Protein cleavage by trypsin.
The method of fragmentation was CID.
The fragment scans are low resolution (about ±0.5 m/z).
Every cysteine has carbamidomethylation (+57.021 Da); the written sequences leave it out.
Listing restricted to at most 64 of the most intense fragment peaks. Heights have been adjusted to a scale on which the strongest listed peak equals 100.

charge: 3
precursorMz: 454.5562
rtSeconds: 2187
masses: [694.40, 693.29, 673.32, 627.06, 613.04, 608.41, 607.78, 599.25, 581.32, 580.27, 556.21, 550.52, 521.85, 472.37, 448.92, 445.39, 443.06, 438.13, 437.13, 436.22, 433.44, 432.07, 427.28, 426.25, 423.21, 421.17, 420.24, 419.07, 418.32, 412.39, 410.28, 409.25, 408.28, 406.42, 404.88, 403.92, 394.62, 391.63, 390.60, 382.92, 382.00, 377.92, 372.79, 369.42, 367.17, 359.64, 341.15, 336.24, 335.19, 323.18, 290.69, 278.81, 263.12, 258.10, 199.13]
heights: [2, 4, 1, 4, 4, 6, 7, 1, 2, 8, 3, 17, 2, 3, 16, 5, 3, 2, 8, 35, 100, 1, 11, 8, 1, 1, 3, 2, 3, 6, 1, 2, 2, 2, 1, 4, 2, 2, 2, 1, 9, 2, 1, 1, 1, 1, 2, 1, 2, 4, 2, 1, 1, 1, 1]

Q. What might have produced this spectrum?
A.
#1 M[Oxidation]DGVHLICTTAK (prob. 0.99)

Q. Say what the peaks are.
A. y10++ at 550.52; precursor-H2O+++ at 448.92; y5 at 580.27; y11++ at 607.78; y7++ at 403.92; y6 at 693.29; y4 at 420.24; b5 at 556.21; y5 isotope at 581.32; b6++ at 335.19

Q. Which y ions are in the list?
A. y4, y5, y6, y7, y10 and y11.

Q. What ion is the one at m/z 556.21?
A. The ion b5 gives the peak at m/z 556.21; it corresponds to the first 5 residues (MDGVH), charge 1+.

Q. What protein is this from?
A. PTS system galactitol-specific EIIB component (gatB, P37188), residues 48 to 59.